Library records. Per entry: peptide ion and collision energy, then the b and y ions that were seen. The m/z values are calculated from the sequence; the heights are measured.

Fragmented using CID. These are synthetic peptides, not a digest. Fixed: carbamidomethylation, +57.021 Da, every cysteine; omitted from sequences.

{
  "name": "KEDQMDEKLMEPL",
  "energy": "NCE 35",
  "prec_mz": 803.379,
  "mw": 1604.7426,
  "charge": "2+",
  "masses": [229.155, 258.145, 358.197, 373.172, 374.153, 430.233, 489.238, 501.230, 553.267, 559.263, 602.322, 617.296, 624.784, 632.271, 689.305, 730.417, 737.831, 739.331, 747.298, 859.459, 876.340, 974.486, 1004.435, 1105.527, 1117.519, 1233.585, 1248.560, 1348.612, 1377.603, 1477.655],
  "heights": [11, 2, 2, 10, 3, 1, 1, 2, 2, 4, 3, 9, 4, 9, 34, 10, 27, 11, 37, 20, 14, 7, 12, 5, 12, 9, 26, 7, 100, 4],
  "assignment": ["y2", "b2", "y3", "b3", "b6++", "y7++", "y4", "b4", "y9++", "b9++", "y5", "y10++", "b10++", "b5", "b11++", "y6", "b12++", "y12++", "b6", "y7", "b7", "y8", "b8", "y9", "b9", "y10", "b10", "y11", "b11", "y12"]
}

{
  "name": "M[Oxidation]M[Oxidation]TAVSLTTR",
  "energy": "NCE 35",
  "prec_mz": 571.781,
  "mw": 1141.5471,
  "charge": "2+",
  "masses": [175.119, 276.167, 289.169, 295.078, 374.222, 377.214, 396.126, 467.163, 490.298, 498.263, 566.231, 577.330, 653.263, 676.399, 747.436, 766.347, 848.484, 867.395, 968.443, 995.519],
  "heights": [3, 11, 1, 53, 1, 37, 16, 29, 21, 6, 2, 50, 4, 89, 65, 5, 100, 2, 2, 4],
  "assignment": ["y1", "y2", "y5++", "b2", "y7++", "y3", "b3", "b4", "y4", "y9++", "b5", "y5", "b6", "y6", "y7", "b7", "y8", "b8", "b9", "y9"]
}

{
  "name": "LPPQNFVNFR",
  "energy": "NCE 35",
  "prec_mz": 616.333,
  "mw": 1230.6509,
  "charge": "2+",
  "masses": [175.119, 211.144, 308.197, 322.187, 341.687, 436.230, 436.255, 462.738, 511.264, 535.299, 550.298, 559.791, 682.367, 697.367, 796.410, 796.435, 910.478, 924.469, 1021.521, 1057.547, 1118.574],
  "heights": [1, 5, 1, 1, 1, 5, 5, 1, 48, 4, 2, 100, 3, 1, 9, 9, 1, 2, 55, 1, 1],
  "assignment": ["y1", "b2", "b3", "y2", "y5++", "y3", "b4", "y7++", "y8++", "y4", "b5", "y9++", "y5", "b6", "y6", "b7", "b8", "y7", "y8", "b9", "y9"]
}

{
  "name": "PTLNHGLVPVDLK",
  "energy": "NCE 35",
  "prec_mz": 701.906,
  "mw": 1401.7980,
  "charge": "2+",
  "masses": [199.108, 260.197, 310.661, 312.192, 367.203, 375.224, 392.252, 426.235, 474.292, 489.293, 546.314, 563.294, 571.345, 572.311, 602.856, 620.315, 628.854, 653.380, 670.413, 733.399, 783.497, 832.468, 840.519, 929.520, 977.578, 1028.589, 1091.621, 1143.616, 1204.705, 1256.700, 1305.753],
  "heights": [1, 33, 1, 12, 1, 9, 1, 7, 14, 4, 8, 20, 100, 38, 14, 5, 9, 6, 28, 12, 7, 100, 38, 1, 23, 11, 11, 82, 3, 15, 1],
  "assignment": ["b2", "y2", "b6++", "b3", "b7++", "y3", "y7++", "b4", "y4", "y9++", "y10++", "b5", "y5", "b11++", "y11++", "b6", "b12++", "y12++", "y6", "b7", "y7", "b8", "y8", "b9", "y9", "b10", "y10", "b11", "y11", "b12", "y12"]
}

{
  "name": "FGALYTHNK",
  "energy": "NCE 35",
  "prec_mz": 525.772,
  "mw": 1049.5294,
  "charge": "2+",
  "masses": [205.097, 261.156, 276.134, 331.666, 388.208, 389.218, 395.698, 398.215, 423.727, 452.238, 499.262, 552.282, 653.329, 662.326, 775.410, 790.388, 846.447, 903.468, 904.431],
  "heights": [29, 21, 48, 2, 8, 15, 2, 11, 41, 33, 45, 8, 2, 100, 42, 22, 14, 13, 10],
  "assignment": ["b2", "y2", "b3", "y5++", "y6++", "b4", "b7++", "y3", "y7++", "y8++", "y4", "b5", "b6", "y5", "y6", "b7", "y7", "y8", "b8"]
}

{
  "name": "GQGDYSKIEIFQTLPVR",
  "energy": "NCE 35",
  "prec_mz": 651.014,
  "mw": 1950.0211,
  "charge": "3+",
  "masses": [186.087, 186.124, 242.666, 243.109, 274.187, 357.219, 358.136, 368.667, 371.240, 425.209, 430.753, 484.324, 487.295, 489.730, 521.199, 546.272, 585.372, 608.231, 608.358, 619.806, 672.406, 683.836, 713.430, 715.922, 734.359, 736.326, 790.901, 797.454, 839.428, 849.410, 854.967, 860.499, 883.478, 888.962, 947.507, 973.583, 978.453, 1091.537, 1102.625, 1215.710, 1238.605, 1467.711],
  "heights": [2, 2, 2, 4, 2, 4, 10, 1, 83, 2, 17, 61, 7, 4, 8, 28, 83, 11, 11, 43, 2, 69, 46, 10, 68, 10, 75, 21, 4, 8, 24, 17, 100, 9, 1, 2, 11, 20, 1, 1, 10, 1],
  "assignment": ["b2", "y3++", "y4++", "b3", "y2", "y6++", "b4", "b7++", "y3", "b8++", "y7++", "y4", "y8++", "b9++", "b5", "b10++", "y5", "b6", "y10++", "b11++", "y11++", "b12++", "y6", "y12++", "b13++", "b7", "b14++", "y13++", "b15++", "b8", "y14++", "y7", "y15++", "b16++", "y16++", "y8", "b9", "b10", "y9", "y10", "b11", "b13"]
}

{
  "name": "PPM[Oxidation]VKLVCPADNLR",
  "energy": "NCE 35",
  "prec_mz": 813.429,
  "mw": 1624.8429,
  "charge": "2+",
  "masses": [288.203, 342.148, 391.236, 402.246, 423.200, 441.217, 471.251, 517.273, 555.296, 569.312, 588.310, 593.324, 669.831, 682.396, 685.363, 716.376, 726.373, 764.902, 781.464, 845.393, 941.495, 944.462, 1038.547, 1057.546, 1109.585, 1185.641, 1224.612, 1284.709, 1338.654, 1431.745, 1451.739, 1528.797],
  "heights": [1, 1, 1, 4, 1, 1, 1, 1, 3, 2, 1, 1, 1, 2, 4, 5, 1, 6, 100, 6, 1, 6, 1, 6, 1, 2, 3, 1, 1, 1, 1, 1],
  "assignment": ["y2", "b3", "b7++", "y3", "y7++", "b4", "b8++", "y4", "b10++", "b5", "y5", "y10++", "b12++", "b6", "y6", "y12++", "b13++", "y13++", "b7", "y7", "b8", "y8", "b9", "y9", "b10", "y10", "b11", "y11", "b12", "y12", "b13", "y13"]
}

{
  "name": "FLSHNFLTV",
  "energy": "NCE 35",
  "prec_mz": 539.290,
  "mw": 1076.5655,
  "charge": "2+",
  "masses": [219.134, 243.129, 261.160, 300.150, 332.218, 348.192, 373.685, 409.214, 430.227, 465.756, 479.286, 480.751, 485.251, 593.329, 599.294, 730.388, 746.362, 817.420, 859.446, 930.504, 960.494],
  "heights": [42, 1, 5, 1, 3, 1, 1, 1, 6, 3, 1, 100, 3, 1, 3, 1, 11, 11, 97, 1, 23],
  "assignment": ["y2", "b4++", "b2", "b5++", "y3", "b3", "b6++", "y7++", "b7++", "y8++", "y4", "b8++", "b4", "y5", "b5", "y6", "b6", "y7", "b7", "y8", "b8"]
}